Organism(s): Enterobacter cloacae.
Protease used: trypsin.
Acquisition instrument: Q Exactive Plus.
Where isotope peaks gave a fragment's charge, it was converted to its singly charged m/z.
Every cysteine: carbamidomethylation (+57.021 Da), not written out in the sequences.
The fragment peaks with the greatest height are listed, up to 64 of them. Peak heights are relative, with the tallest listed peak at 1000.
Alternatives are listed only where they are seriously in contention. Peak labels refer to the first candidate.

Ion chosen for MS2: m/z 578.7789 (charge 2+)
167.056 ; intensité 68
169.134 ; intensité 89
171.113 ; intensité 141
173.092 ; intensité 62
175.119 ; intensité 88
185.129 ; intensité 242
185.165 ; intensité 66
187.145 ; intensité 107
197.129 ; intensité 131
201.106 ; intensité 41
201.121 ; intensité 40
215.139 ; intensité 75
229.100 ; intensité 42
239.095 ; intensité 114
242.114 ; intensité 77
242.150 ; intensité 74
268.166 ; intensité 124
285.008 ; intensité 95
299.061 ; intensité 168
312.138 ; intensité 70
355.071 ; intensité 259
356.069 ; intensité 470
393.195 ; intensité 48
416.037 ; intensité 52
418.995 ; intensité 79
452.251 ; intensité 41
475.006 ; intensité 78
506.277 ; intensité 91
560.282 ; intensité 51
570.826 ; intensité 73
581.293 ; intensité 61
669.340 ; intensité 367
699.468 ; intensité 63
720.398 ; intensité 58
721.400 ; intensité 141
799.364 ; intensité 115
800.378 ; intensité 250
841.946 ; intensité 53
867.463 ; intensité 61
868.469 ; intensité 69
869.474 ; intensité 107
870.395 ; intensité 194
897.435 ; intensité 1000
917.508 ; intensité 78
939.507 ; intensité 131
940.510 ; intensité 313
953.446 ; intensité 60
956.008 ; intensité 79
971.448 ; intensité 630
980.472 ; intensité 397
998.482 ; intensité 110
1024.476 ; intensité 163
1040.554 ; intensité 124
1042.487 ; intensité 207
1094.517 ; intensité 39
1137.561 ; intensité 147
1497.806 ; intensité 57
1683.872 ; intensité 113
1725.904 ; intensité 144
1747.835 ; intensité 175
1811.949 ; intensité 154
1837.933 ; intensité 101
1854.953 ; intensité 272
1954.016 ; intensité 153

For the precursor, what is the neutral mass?
Take the m/z, subtract 1.00728, multiply what remains by 2, and you get 1155.543 Da.

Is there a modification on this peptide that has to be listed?
No, none to report.

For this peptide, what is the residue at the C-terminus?
That is arginine (R).

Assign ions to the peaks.
175.119	y1 +R
393.195	y3 +MS
506.277	y4 +L
669.340	y5 +Y
800.378	y6 +M
897.435	y7 +P
998.482	y8 +T
980.472	y8-H2O
242.114	b3-H2O

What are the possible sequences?
* ASTPMYLMSR | 99%

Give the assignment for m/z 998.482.
The signal at m/z 998.482 is annotated y8: the last 8 residues (TPMYLMSR), charge 1+.